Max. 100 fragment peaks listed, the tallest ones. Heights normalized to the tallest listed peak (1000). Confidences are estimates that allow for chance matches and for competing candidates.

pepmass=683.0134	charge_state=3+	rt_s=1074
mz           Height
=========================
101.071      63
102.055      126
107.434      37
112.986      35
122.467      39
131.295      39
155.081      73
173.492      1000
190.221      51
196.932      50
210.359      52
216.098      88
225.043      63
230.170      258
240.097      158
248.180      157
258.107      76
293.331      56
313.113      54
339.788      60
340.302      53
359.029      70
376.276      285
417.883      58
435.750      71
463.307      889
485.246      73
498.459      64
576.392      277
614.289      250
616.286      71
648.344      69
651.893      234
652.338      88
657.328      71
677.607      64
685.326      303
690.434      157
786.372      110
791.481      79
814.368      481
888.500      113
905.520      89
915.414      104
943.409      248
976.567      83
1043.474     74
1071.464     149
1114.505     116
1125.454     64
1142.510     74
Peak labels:
- 463.307: y2
- 814.368: b7
- 685.326: b6
- 376.276: y1
- 576.392: y3
- 230.170: whole tag
- 614.289: b5
- 943.409: b8
- 240.097: internal EQ-H2O
- 690.434: y4
- 1071.464: b9
- 102.055: imm E
- 1114.505: a10
- 888.500: y6-NH3
- 786.372: a7
- 915.414: a8
- 905.520: y6
- 216.098: internal NT
- 976.567: y7
- 791.481: y5
- 258.107: internal EQ
- 1043.474: a9
- 1142.510: b10
- 485.246: b4
- 657.328: a6
- 101.071: imm Q
Hits:
- RQAEEAEEQANTNLSK(+229.16) 0.99
Molecular formula: C80[13C]4H140N25[15N]O33
Calculated monoisotopic mass: 2046.0181 Da
Precursor mass error: +0.1 ppm
Matched intensity: 64%
Backbone bonds with an ion: 12 of 15
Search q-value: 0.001
Order not shown by the fragments: R1-E4

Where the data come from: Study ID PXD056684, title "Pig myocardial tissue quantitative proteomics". Source species: Sus scrofa domesticus. Sample conditions: strain: Large White; material: myocardial tissue. Protein cleavage by trypsin. Tandem mass spectra were obtained on Orbitrap Fusion by means of HCD fragmentation.